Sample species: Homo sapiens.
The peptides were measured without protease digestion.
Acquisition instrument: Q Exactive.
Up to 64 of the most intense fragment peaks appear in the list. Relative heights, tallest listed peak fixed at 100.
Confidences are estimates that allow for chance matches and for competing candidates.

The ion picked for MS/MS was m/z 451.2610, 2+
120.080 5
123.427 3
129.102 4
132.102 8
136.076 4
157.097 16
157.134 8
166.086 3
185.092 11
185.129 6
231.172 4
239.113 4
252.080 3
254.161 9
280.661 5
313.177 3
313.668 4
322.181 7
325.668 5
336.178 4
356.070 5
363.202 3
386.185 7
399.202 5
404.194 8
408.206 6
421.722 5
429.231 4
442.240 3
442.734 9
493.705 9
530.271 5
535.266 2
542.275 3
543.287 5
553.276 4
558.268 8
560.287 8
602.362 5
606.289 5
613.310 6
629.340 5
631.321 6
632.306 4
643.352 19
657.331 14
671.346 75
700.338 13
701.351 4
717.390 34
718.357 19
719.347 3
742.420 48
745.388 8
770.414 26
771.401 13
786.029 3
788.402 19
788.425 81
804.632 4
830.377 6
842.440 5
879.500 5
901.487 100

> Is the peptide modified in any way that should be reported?
No, there is none to report.

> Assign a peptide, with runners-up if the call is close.
IADRSQVL (confidence 0.99)

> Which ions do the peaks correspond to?
y7 at 788.425, b6 at 671.346, a7 at 742.420, y6 at 717.390, b7 at 770.414, a6 at 643.352, y7-17 at 771.401, a2 at 157.134, y1 at 132.102, b2 at 185.129, y5 at 602.362, b5 at 543.287, y2 at 231.172, b6^2 at 336.178, y4-17 at 429.231